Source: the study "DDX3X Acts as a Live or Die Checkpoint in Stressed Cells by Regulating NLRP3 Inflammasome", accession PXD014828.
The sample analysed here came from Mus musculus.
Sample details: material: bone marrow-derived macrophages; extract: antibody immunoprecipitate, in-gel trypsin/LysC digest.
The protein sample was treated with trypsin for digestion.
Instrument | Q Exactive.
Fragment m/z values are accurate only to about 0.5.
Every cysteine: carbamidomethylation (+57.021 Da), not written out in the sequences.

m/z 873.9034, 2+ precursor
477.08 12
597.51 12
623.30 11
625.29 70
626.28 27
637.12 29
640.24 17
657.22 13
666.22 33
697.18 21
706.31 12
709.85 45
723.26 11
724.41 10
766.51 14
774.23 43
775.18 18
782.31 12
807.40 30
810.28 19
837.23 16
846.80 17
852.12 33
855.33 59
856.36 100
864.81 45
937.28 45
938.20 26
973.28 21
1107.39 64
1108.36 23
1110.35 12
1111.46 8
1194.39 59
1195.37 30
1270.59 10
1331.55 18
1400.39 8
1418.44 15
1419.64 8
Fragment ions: 477.08 y5, 623.30 b6-NH3, 637.12 y6, 640.24 b6, 657.22 y12-H2O²⁺, 666.22 y12²⁺, 697.18 b7, 709.85 y13²⁺, 766.51 y14²⁺, 774.23 y7, 775.18 y7 isotope, 782.31 a8, 810.28 b8, 864.81 precursor-H2O²⁺, 937.28 y8, 938.20 y8 isotope, 973.28 b9, 1107.39 y10, 1108.36 y10 isotope, 1110.35 b10, 1111.46 b10 isotope, 1194.39 y11, 1195.37 y11 isotope, 1270.59 b11, 1331.55 y12, 1418.44 y13, 1419.64 y13 isotope
Interpretation: TNLSHSGIYHCSGTGR, firm, 99%
Chemical formula: C71H111N25O25S
Theoretical neutral mass: 1745.7904 Da
Error: +1.1 ppm
Backbone bonds with an ion: 10 of 15
Protein match: High affinity immunoglobulin gamma Fc receptor I (Fcgr1, P26151)
Organism: Mus musculus
Observed mass: 1745.792 Da
Order not fixed by the main ion series: T1-N2, S12-R16